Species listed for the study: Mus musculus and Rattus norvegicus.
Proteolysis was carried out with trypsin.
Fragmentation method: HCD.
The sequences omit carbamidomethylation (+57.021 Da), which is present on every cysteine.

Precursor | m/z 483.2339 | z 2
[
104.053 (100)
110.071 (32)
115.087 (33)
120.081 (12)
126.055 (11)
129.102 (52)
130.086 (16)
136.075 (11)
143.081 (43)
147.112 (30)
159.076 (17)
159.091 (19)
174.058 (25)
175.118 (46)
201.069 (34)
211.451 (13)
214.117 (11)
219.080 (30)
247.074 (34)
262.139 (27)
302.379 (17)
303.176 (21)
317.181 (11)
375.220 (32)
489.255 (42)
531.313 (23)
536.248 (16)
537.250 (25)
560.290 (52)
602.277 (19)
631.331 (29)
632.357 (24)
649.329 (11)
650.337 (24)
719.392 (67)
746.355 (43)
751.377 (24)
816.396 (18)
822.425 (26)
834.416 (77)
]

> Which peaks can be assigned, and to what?
104.053 immonium M, 129.102 y1-H2O, 130.086 y1-NH3, 147.112 y1, 159.076 int TG, 219.080 a2, 247.074 b2, 262.139 y2, 375.220 y3, 531.313 y5, 632.357 y6, 719.392 y7, 834.416 y8

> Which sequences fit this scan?
1. MDSTGVLDK - 0.99

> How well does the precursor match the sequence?
Expected m/z 483.2341; deviation -0.3 ppm.

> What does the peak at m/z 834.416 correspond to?
mz=834.416; ion=y8; description=the last 8 residues (DSTGVLDK), charge 1+